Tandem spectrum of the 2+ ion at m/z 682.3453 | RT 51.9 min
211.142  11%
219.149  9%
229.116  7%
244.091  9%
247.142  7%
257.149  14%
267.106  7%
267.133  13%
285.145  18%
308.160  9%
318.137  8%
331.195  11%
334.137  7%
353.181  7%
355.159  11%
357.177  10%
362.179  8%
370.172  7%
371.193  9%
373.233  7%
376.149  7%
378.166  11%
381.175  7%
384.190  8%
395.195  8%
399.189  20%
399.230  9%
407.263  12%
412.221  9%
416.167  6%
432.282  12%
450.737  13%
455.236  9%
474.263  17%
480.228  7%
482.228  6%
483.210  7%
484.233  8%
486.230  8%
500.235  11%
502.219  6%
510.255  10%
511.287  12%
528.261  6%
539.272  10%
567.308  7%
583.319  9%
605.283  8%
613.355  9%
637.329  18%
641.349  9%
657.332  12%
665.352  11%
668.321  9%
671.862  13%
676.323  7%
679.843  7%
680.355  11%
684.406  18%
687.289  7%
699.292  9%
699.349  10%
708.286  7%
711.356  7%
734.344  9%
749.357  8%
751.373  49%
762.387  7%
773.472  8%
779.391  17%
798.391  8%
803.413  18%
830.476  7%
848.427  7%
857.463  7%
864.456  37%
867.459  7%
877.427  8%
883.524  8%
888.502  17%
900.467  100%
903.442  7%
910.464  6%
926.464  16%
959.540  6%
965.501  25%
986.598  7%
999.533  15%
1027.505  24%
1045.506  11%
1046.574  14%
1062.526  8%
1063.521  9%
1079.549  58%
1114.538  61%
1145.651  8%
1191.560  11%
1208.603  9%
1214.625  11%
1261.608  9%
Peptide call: [Acetyl]-LENTLNYGLER (fair, 80%)
Annotation:
* 1079.549 = y(9)
* 751.373 = y(6)
* 864.456 = y(7)
* 965.501 = y(8)
* 399.189 = b(3)
* 637.329 = y(5)
* 285.145 = b(2)
* 474.263 = y(4)
* 257.149 = a(2)
* 267.133 = b(2)-H2O
* 500.235 = b(4)
* 1191.560 = y(10)-NH3
* 399.230 = y(3)-H2O
* 734.344 = y(6)-NH3
* 1063.521 = y(9)-NH3 13C
* 371.193 = a(3)
* 1208.603 = y(10)
* 1062.526 = y(9)-NH3
* 483.210 = b(4)-NH3
* 381.175 = b(3)-H2O
* 482.228 = b(4)-H2O

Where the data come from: Taxonomy: Arabidopsis thaliana. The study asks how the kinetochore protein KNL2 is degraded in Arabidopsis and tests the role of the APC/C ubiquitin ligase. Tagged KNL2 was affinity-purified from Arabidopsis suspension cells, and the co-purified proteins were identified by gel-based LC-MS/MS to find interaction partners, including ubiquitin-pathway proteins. Sample details: extract: IgG bead affinity purification, in-gel tryptic digest. The digest was prepared with trypsin. MS used: maXis.